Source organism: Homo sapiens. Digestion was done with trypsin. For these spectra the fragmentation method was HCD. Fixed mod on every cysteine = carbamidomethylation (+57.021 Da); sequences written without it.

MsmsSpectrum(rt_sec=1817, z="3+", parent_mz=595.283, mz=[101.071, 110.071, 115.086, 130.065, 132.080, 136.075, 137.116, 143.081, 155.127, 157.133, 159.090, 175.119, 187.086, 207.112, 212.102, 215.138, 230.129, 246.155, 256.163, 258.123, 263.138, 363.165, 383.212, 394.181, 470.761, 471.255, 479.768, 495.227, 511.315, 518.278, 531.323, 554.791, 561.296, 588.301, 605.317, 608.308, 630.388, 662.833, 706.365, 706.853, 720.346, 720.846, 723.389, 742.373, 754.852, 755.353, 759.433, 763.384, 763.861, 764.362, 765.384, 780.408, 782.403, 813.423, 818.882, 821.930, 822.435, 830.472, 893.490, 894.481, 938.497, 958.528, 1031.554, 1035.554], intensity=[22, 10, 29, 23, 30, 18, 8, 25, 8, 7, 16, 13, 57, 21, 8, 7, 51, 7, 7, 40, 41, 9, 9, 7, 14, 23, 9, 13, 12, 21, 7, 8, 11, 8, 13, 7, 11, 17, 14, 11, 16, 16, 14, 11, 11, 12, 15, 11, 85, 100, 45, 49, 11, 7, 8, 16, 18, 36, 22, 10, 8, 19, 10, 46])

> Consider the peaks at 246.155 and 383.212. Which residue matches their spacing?
Subtraction gives 137.057, which matches the residue mass of histidine (H) (137.059).

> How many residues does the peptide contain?
A total of 16 residues.

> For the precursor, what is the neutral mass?
Take the m/z, subtract 1.00728, multiply what remains by 3, and you get 1782.827 Da.

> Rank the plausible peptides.
1. AWSDDTSQLGPDKHAR, probability 99%

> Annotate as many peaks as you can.
y14²⁺+i at 764.36, y14²⁺ at 763.86, a2 at 230.13, y7 at 780.41, b2 at 258.12, imm(Q) at 101.07, y8 at 893.49, y12²⁺ at 662.83, y13²⁺+i at 720.85, imm(W) at 159.09, y13²⁺ at 720.35, y6 at 723.39, y6-NH3 at 706.37, y1 at 175.12, y11²⁺ at 605.32, y4 at 511.32, y14-NH3²⁺ at 755.35, y14-H2O²⁺ at 754.85, y7-NH3 at 763.38, imm(H) at 110.07, y3 at 383.21, y10²⁺ at 554.79, y2 at 246.16